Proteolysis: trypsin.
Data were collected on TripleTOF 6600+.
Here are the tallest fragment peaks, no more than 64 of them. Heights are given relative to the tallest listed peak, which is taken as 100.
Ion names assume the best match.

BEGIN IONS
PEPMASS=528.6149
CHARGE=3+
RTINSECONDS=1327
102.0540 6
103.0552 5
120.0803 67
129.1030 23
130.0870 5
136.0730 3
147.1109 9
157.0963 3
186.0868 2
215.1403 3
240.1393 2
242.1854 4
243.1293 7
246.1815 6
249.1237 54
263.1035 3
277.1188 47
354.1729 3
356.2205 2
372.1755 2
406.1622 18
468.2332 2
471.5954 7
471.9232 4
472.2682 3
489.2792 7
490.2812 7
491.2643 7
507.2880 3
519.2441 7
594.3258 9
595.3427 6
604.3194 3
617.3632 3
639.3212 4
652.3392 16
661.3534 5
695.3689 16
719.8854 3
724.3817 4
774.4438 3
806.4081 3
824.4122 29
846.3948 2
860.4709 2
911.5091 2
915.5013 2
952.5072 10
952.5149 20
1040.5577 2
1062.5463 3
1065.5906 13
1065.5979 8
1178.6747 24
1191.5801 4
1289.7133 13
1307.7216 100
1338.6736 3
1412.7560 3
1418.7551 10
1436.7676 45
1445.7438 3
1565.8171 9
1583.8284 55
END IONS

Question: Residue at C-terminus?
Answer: Lysine (K)

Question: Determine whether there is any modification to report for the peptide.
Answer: No.

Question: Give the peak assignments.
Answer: 147.1109 -> y1+, 246.1815 -> y2+, 507.2880 -> y4+, 594.3258 -> y5+, 695.3689 -> y6+, 824.4122 -> y7+, 952.5072 -> y8+, 1065.5906 -> y9+, 1178.6747 -> y10+, 1307.7216 -> y11+, 1436.7676 -> y12+, 277.1188 -> b2+, 406.1622 -> b3+, 519.2441 -> b4+, 1191.5801 -> b10+, 1338.6736 -> b11+, 129.1030 -> y1-H2O+, 130.0870 -> y1-NH3+, 489.2792 -> y4-H2O+, 806.4081 -> y7-H2O+, 1289.7133 -> y11-H2O+, 1418.7551 -> y12-H2O+, 249.1237 -> a2+, 1583.8284 -> parent+, 242.1854 -> IK internal, 372.1755 -> EEI internal, 102.0540 -> E immonium, 120.0803 -> F immonium

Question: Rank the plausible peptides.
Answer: FEEIIKETSNFVK
Chance of being right: 99%

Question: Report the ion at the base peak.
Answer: The peak at m/z 1307.7216 is the ion y11+, which here means the last 11 residues (EIIKETSNFVK), charge 1+.

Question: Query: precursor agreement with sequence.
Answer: Since the calculated m/z is 528.6154, the error works out to -0.9 ppm.